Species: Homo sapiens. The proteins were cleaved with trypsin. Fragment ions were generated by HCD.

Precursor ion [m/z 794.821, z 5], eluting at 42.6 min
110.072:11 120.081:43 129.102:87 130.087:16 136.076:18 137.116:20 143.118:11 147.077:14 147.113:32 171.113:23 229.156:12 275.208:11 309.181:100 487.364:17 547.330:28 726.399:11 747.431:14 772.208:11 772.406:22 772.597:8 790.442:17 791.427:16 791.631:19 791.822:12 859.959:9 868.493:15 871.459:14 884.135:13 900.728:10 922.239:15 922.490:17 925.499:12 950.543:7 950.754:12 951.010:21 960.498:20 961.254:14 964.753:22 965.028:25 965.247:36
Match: IGNSYFKEEKYKDAIHFYNKSLAEHRTPDVLKK isolated at M+1
Probability: 55%
Next best: -
Observed mass: 3969.069 Da (M+1 peak)
Peak assignments: 147.113 -> y1 +K | 275.208 -> y2 +K | 487.364 -> y4 +VL | 547.330 -> y9 2+ | 747.431 -> y13 2+ | 868.493 -> y15 2+ +NK | 171.113 -> b2 +IG | 129.102 -> y1-H2O | 130.087 -> y1-NH3 | 143.118 -> a2 | 110.072 -> Imm-H | 120.081 -> Imm-F | 136.076 -> Imm-Y